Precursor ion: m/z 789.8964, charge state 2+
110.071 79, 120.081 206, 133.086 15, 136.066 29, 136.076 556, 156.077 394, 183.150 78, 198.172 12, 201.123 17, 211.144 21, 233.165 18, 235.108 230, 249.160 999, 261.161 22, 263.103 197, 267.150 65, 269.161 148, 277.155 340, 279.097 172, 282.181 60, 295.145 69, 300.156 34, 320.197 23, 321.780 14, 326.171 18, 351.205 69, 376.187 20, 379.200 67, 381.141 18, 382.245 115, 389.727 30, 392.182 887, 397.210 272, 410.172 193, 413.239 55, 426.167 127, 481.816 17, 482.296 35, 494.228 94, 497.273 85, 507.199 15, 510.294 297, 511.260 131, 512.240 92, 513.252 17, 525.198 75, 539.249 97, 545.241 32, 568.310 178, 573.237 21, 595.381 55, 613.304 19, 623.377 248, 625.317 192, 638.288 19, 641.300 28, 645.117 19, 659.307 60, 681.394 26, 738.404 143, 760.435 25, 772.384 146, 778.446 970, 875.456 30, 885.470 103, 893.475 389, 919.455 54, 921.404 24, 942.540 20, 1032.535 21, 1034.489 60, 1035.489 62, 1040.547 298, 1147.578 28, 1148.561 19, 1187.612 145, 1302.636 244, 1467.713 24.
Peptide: LYDFFDPIADLIH (confidence 99%)
Modifications: none | Chemical formula: C77H107N15O21 | Theoretical neutral mass: 1577.7766 Da | Precursor error: +1.0 ppm | Backbone bonds with an ion: 11 of 12 | From protein: Dual specificity protein phosphatase 21 (DUSP21, Q9H596) | Protein's organism: Homo sapiens
Fragment assignments: y(1) +H 156.077 | y(2) +I 269.161 | y(3) +L 382.245 | y(4) +D 497.273 | y(5) +A 568.310 | y(6) +I 681.394 | y(7) +P 778.446 | y(7)++ 389.727 | y(8) +D 893.475 | y(9) +F 1040.547 | y(10) +F 1187.612 | y(11) +D 1302.636 | b(2) +LY 277.155 | b(3) +D 392.182 | b(4) +F 539.249 | y(7)-H2O 760.435 | y(8)-H2O 875.456 | a(2) 249.160 | a(4) 511.260 | int(PI-CO) 183.150 | int(PI) 211.144 | int(DF-CO) 235.108 | int(DF) 263.103 | int(FF-CO) 267.150 | int(YD) 279.097 | int(PIA) 282.181 | int(FF) 295.145 | int(IAD) 300.156 | int(DPI) 326.171 | int(DPIA) 397.210 | int(DFF) 410.172 | int(IADL) 413.239 | int(YDF) 426.167 | int(PIADL) 510.294 | int(DFFD) 525.198 | int(YDFF) 573.237 | int(PIADLI) 623.377 | imm. H 110.071 | imm. F 120.081 | imm. Y 136.076

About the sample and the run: Sample source (organism): Homo sapiens. Acquired with HCD fragmentation.